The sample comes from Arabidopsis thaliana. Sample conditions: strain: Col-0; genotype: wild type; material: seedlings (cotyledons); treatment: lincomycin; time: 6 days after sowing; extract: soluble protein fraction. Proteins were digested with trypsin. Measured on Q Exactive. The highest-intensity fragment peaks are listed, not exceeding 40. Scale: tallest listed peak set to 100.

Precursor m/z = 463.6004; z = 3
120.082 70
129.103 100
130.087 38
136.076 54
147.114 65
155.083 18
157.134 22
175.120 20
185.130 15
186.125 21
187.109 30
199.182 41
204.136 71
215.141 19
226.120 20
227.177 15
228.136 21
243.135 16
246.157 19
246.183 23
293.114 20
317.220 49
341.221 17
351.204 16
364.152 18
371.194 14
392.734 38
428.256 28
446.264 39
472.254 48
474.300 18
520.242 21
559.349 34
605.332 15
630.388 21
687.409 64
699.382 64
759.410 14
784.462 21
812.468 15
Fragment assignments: 147.11: y1 +K; 204.14: y2 +G; 317.22: y3 +L; 446.26: y4 +E; 559.35: y5 +I; 630.39: y6 +A; 687.41: y7 +G; 784.46: y8 +P; 392.73: y8 2+; 428.26: y9 2+ +A; 605.33: b5; 759.41: b7 +PG; 129.10: y1-H2O; 130.09: y1-NH3; 186.13: y2-H2O; 187.11: y2-NH3; 155.08: int(PG); 157.13: int(AI-CO); 185.13: int(AI); 215.14: int(IE-CO); 226.12: int(APG); 243.14: int(IE); 293.11: int(YE); 364.15: int(YEA); 371.19: int(GAIE); 136.08: imm Y
Peptide call: LKYEAPGAIELGK
Certainty: very strong, 99%
Other candidates: -
Mods: none | Error: +5.9 ppm | Cleavages seen: 9 of 12 | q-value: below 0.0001 | Measured neutral mass: 1387.779 Da